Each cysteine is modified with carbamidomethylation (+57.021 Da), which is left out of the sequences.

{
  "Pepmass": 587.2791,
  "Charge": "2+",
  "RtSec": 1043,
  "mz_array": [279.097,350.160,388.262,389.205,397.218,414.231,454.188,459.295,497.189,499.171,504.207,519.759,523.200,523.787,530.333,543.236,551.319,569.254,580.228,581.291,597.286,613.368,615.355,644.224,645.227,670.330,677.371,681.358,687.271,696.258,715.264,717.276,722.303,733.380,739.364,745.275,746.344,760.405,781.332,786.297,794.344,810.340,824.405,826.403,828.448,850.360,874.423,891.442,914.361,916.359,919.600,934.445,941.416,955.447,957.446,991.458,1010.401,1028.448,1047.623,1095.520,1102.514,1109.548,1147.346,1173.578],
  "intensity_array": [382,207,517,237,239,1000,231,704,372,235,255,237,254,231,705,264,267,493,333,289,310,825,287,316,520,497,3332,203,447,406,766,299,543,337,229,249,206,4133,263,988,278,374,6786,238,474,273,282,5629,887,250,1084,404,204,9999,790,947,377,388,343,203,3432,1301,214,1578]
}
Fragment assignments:
388.262,y3
459.295,y4
497.189,b4
530.333,y5
580.228,b5-CH4SO
613.368,y6-CH4SO
644.224,b5
677.371,y6
687.271,a6
715.264,b6
722.303,b7-CH4SO
760.405,y7-CH4SO
786.297,b7
824.405,y7
850.360,b8-CH4SO
891.442,y8-CH4SO
914.361,b8
955.447,y8
1102.514,y9
Possible peptides:
1) AFMM(ox)M(ox)AAQIK (99%)
PTMs: oxidation on M4 and oxidation on M5
Precursor error: +3.8 ppm
Cleavages seen: 8 of 9
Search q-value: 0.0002
Measured neutral mass: 1172.544 Da

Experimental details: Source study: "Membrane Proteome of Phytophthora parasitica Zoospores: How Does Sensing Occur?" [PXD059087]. organism=Phytophthora nicotianae. The sample: material: zoospore flagella membrane fraction; time: zoospore stage; medium: V8 liquid medium, then 2% water agar for 7 days, zoospores released in water; extract: membrane-enriched (Mem-PER), SDS-PAGE gel band in-gel tryptic digest. Cleavage enzyme: trypsin. The instrument used was timsTOF Pro.